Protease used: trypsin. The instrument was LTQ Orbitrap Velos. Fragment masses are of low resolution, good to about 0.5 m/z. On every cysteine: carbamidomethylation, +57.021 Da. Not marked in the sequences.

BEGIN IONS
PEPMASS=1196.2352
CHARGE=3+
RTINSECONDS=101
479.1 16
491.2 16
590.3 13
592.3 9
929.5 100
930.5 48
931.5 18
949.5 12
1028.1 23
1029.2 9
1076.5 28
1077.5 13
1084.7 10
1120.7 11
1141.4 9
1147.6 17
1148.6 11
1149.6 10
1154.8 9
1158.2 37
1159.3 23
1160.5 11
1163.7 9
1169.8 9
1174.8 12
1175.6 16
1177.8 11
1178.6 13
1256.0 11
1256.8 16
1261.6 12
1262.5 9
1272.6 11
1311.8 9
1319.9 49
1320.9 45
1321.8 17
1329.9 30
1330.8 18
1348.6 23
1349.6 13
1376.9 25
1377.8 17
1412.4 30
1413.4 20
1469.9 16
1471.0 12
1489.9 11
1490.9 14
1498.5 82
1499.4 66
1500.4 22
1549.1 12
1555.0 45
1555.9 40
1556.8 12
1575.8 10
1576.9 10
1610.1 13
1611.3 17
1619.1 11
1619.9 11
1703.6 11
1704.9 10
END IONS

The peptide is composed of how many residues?
It contains 34 residues.

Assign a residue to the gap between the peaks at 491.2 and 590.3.
A difference of 99.1 is observed; it matches valine (V), residue mass 99.1.

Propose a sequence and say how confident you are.
#1 CW[Trp->Kynurenin]QLGDANPILFIHDVGAGGLSNAM[Oxidation]PELVSDGGR [85%]
#2 something else [15%]

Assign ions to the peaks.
{"y5": 491.2, "y6": 590.3, "y9": 929.5, "y10": 1076.5, "y11": 1147.6, "y12": 1261.6, "y13": 1348.6, "y16": 1575.8, "y21^2": 1028.1, "y22^2": 1084.7, "y23^2": 1158.2, "y26^2": 1319.9, "y27^2": 1376.9, "y28^2": 1412.4, "y29^2": 1469.9, "y30^2": 1498.5, "y31^2": 1555.0, "y32^2": 1619.1, "b3": 479.1, "b4": 592.3, "b8": 949.5, "b11": 1272.6, "b22^2": 1163.7, "b24^2": 1256.0, "b25^2": 1329.9, "b29^2": 1549.1, "b22-H2O^2": 1154.8, "y9 M+1": 930.5, "y10 M+1": 1077.5, "y11 M+1": 1148.6, "y12 M+1": 1262.5, "y13 M+1": 1349.6, "y16 M+1": 1576.9}

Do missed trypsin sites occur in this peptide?
Zero missed sites.

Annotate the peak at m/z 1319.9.
The ion y26^2 gives the peak at m/z 1319.9; it corresponds to the last 26 residues (PILFIHDVGAGGLSNAMPELVSDGGR), charge 2+.

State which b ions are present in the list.
b3, b4, b8, b11, b22, b24, b25 and b29.